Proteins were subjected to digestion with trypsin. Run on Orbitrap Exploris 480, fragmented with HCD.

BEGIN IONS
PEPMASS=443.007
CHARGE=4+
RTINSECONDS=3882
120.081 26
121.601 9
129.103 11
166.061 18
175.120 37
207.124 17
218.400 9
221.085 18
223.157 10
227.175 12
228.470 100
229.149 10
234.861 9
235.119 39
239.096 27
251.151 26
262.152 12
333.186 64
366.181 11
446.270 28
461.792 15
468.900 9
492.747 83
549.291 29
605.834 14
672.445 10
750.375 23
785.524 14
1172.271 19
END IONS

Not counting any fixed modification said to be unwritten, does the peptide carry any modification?
No, nothing to report.

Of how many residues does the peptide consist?
Number of residues: 16.

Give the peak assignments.
- y1, 175.120
- internal-PH-CO, 207.124
- a2, 223.157
- internal-LI, 227.175
- internal-PH, 235.119
- b2, 251.151
- y2, 262.152
- y3, 333.186
- b3, 366.181
- y4, 446.270
- y8^2+, 461.792
- b9^2+, 492.747
- b10^2+, 549.291
- b11^2+, 605.834
- y6, 672.445
- b7, 750.375
- y7, 785.524

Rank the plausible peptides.
LHDIDGVPHLILIASR - 0.99

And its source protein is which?
N-lysine methyltransferase KMT5A (KMT5A, Q9NQR1), residues 350 to 365.

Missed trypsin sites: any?
No missed cleavages.

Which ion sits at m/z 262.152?
The ion y2 accounts for m/z 262.152: the last 2 residues (SR), charge 1+.

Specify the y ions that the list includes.
y1, y2, y3, y4, y6, y7 and y8.